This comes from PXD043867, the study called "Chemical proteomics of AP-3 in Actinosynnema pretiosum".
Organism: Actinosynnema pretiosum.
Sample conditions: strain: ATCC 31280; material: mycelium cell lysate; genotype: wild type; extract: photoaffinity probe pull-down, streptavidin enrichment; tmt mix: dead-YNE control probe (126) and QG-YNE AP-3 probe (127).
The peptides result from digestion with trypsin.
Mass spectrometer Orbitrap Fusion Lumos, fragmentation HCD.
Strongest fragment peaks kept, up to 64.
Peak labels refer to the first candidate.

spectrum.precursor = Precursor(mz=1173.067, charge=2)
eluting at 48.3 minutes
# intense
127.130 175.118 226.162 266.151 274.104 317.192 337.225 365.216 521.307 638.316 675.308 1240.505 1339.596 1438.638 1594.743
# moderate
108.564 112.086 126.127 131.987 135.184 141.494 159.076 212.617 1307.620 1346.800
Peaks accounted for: [(112.086, "imm R-NH3"), (159.076, "b2"), (175.118, "y1"), (266.151, "int. PPA"), (274.104, "b3"), (317.192, "y3"), (365.216, "int. PPAV"), (521.307, "int. PPAVGV"), (675.308, "y6"), (1240.505, "y11"), (1438.638, "y13"), (1594.743, "y15")]
Proposed sequence: SADLPPAVGVVVEYTGDNEDAAR - 0.90
Mods: none
Molecular formula: C100H157N27O38
Bond coverage: 8 of 22
Residues the ladder does not order: S1-A2, L4-V8, G9-V10, E13-D17, N18-D20